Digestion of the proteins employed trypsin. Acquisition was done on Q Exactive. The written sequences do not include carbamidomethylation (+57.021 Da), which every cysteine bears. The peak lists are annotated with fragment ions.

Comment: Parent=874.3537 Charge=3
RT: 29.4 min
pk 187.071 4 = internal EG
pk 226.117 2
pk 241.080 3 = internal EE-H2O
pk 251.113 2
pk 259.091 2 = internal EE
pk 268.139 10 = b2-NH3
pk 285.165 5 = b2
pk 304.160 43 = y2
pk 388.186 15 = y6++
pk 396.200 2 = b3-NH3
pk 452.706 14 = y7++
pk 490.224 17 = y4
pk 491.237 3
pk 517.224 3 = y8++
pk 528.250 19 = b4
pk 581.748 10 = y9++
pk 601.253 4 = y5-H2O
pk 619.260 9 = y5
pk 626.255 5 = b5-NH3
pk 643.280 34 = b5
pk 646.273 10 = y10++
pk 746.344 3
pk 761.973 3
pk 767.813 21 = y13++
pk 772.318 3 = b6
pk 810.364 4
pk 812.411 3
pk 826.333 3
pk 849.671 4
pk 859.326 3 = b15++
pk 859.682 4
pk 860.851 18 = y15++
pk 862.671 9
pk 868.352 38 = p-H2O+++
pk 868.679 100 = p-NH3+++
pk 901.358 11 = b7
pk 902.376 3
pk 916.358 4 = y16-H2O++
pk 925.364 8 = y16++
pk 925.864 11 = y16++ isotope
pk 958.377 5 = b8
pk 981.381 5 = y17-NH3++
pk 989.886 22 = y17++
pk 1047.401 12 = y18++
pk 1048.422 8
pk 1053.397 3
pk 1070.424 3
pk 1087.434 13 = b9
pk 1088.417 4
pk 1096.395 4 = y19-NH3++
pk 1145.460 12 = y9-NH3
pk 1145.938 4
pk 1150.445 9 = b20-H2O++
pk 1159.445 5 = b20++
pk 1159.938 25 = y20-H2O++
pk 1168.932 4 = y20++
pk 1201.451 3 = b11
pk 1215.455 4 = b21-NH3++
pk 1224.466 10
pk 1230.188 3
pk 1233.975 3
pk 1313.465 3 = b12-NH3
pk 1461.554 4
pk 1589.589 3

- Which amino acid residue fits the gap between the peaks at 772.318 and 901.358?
  Difference 129.040, in line with glutamate (E) (residue mass 129.043).

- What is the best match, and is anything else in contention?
  QRQDDEEGEGGEEEEEREGEER
Conf.: 0.99